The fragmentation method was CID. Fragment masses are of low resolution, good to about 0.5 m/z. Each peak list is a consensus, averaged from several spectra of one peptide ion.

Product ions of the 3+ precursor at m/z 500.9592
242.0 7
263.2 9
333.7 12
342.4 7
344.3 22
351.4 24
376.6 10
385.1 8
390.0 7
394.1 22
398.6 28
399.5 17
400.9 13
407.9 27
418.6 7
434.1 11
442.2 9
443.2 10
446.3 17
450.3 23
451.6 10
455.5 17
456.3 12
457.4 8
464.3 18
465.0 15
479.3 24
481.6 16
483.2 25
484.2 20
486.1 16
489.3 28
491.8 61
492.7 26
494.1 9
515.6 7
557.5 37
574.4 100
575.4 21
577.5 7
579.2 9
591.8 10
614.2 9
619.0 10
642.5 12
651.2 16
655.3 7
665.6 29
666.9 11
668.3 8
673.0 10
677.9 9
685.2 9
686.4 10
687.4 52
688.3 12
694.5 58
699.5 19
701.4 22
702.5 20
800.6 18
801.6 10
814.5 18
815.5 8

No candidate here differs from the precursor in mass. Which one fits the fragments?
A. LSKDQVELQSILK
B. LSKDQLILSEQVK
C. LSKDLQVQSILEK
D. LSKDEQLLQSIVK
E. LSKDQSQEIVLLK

D

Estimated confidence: very high
Fragment ions:
574.4  y5
694.5  y12 2+
687.4  y6
407.9  b7 2+
351.4  b6 2+
344.3  y6 2+
701.4  b6
575.4  y5 iso1
814.5  b7
800.6  y7
464.3  b8 2+
446.3  y4
651.2  y11 2+
465.0  y8 2+
400.9  y7 2+
688.3  y6 iso1
801.6  y7 iso1
677.9  b12 2+
815.5  b7 iso1